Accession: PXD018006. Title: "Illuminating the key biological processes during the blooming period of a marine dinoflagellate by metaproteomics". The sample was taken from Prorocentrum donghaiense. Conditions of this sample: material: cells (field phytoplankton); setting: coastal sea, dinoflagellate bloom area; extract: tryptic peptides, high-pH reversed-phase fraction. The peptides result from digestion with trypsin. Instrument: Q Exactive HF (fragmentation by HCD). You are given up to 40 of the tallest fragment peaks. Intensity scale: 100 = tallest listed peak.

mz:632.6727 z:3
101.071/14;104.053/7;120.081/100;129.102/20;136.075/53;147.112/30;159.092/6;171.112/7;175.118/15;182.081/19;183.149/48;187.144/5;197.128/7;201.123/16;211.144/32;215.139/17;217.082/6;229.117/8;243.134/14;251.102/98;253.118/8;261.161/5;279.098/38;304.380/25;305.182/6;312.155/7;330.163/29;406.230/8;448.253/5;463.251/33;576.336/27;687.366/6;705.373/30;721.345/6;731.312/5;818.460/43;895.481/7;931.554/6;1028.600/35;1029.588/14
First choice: DYLTDLFPIIELGTSAK
Conf.: fairly high, 95%
Modifications: none; Chemical formula: C88H138N18O28; Mass error: +1.8 ppm; Explained intensity: 81%; Precursor neutral mass: 1894.996 Da; Order not fixed by the main ion series: D1-Y2, L3-L6, S15-A16
Peak labels: imm F (120.081) | a2 (251.102) | imm Y (136.075) | internal PI-CO (183.149) | y8 (818.460) | b2 (279.098) | y10 (1028.600) | y5 (463.251) | internal PI (211.144) | y1 (147.112) | y7 (705.373) | y6 (576.336) | y1-H2O (129.102) | internal LT (215.139) | y2-NH3 (201.123) | internal IE (243.134) | y4 (406.230) | internal DL (229.117) | internal LG (171.112) | internal LT-H2O (197.128) | b6 (721.345) | internal TD (217.082) | y3 (305.182) | y7-H2O (687.366) | y9 (931.554) | internal LF (261.161) | internal LT-CO (187.144)